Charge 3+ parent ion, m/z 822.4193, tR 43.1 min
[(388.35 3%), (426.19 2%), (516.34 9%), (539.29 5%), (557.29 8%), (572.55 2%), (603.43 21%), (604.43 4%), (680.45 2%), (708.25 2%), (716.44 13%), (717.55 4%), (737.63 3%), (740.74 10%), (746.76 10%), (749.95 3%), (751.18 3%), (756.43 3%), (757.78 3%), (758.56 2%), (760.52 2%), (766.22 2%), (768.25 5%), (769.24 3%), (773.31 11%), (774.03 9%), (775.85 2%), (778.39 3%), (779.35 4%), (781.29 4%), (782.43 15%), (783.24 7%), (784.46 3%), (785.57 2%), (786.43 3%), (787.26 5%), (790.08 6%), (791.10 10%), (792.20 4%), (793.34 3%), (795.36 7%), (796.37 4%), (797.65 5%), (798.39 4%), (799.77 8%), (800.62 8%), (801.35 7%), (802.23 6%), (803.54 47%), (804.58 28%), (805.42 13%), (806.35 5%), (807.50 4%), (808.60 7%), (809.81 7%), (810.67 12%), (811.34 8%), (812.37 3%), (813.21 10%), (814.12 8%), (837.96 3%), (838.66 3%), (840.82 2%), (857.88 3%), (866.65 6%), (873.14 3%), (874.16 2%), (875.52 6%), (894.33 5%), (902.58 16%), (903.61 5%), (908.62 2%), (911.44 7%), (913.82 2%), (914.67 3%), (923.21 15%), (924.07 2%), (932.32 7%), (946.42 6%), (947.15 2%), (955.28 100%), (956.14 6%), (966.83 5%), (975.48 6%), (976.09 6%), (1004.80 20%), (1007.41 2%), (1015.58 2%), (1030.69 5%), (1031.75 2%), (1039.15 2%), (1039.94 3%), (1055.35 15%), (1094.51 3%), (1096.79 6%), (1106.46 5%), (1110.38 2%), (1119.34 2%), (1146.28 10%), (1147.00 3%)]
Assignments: y3 388.35, y4 516.34, y5 603.43, y6 716.44, y7 803.54, y8 902.58, y9 1015.58, y17++ 955.28, y18++ 1004.80, y19++ 1055.35, y20+++ 746.76, b5 557.29, b10 1106.46, b14++ 782.43, b21++ 1146.28, b17-H2O++ 923.21, b7-H2O or b14-H2O++ 773.31, y5 isotope 604.43, y6 isotope 717.55, y7 isotope 804.58, y8 isotope 903.61
Assignment: IDQTVSM[+15.9949]NSNSEKIVSISQNVR
Probability: 0.99
Modified residues: oxidation on M7
Precursor mass error: +5.4 ppm
Bond coverage: 13 of 21
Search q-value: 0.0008
Observed mass: 2464.236 Da

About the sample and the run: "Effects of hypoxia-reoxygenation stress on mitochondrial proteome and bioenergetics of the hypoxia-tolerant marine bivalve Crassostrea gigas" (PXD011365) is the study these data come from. Sample species: Magallana gigas. Conditions of this sample: material: gill mitochondria. Protein cleavage by trypsin. Fragmentation used: CID. Fragment tolerance: 0.5 m/z.